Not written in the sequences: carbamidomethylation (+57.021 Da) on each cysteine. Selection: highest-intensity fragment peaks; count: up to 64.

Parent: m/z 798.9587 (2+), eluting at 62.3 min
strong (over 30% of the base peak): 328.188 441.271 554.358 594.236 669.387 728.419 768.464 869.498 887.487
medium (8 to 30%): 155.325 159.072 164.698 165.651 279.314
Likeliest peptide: DVLLLDVTPLSLGIE (very likely, 90%)
Mods: none | Chemical formula: C73H125N15O24 | Calculated monoisotopic mass: 1595.9022 Da | Precursor mass error: +0.4 ppm | Share of listed intensity explained: 68% | Cleavages seen: 6 of 14 | Source protein: Chaperone protein DnaK (dnaK, A0A0D8FY77) | Residues: 360-374 | Taxon: Ferrimicrobium acidiphilum
Ion assignments: y7 at 728.419; b3 at 328.188; b4 at 441.271; b5 at 554.358; b6 at 669.387; b7 at 768.464; b8 at 869.498

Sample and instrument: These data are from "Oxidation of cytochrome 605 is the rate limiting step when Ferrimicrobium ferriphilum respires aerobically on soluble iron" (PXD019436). Species: Ferrimicrobium acidiphilum DSM 19497. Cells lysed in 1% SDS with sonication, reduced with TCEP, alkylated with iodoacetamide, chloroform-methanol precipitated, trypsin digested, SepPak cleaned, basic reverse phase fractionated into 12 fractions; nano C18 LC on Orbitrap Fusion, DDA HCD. Sample details: strain: DSM 19497; material: cells. Digestion: trypsin. Recorded with HCD fragmentation (instrument: Orbitrap Fusion).